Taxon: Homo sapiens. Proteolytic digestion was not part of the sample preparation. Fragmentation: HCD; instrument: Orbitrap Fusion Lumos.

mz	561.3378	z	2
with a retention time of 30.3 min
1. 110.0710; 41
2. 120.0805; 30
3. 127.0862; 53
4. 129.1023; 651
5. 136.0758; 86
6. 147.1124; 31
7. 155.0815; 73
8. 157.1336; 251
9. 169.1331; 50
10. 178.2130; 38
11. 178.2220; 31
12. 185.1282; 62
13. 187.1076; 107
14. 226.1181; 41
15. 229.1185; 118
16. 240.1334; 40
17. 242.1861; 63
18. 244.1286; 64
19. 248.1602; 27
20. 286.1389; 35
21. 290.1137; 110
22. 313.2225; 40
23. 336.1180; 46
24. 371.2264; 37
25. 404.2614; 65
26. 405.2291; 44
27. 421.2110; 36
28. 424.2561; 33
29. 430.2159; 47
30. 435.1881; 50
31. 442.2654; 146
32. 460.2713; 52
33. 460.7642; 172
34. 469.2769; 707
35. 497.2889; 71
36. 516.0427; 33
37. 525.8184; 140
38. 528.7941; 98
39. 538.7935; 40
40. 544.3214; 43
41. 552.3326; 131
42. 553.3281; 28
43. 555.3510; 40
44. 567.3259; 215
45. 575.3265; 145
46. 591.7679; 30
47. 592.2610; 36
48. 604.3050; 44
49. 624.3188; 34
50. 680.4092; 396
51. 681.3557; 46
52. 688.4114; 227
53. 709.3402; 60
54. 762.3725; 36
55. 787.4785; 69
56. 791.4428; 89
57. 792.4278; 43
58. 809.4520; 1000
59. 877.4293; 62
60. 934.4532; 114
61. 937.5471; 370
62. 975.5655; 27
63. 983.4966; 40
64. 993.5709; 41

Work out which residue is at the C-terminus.
Lysine (K)

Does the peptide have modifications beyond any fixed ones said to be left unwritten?
Negative.

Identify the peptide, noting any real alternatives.
* ALKELYRTK (very strong)

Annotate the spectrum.
* 809.45 = y6
* 469.28 = y7^2+
* 129.10 = y1-H2O
* 680.41 = y5
* 937.55 = y7
* 157.13 = a2
* 567.33 = y4
* 460.76 = y7-NH3^2+
* 442.27 = b4
* 525.82 = y8^2+
* 552.33 = precursor-H2O^2+
* 791.44 = y6-H2O
* 136.08 = immonium Y
* 404.26 = y3
* 242.19 = internal LK
* 185.13 = b2
* 460.27 = y7-H2O^2+
* 405.23 = y6^2+
* 792.43 = y6-NH3
* 313.22 = b3
* 555.35 = b5
* 371.23 = internal LKE
* 424.26 = b4-H2O
* 147.11 = y1
* 248.16 = y2
* 975.57 = b8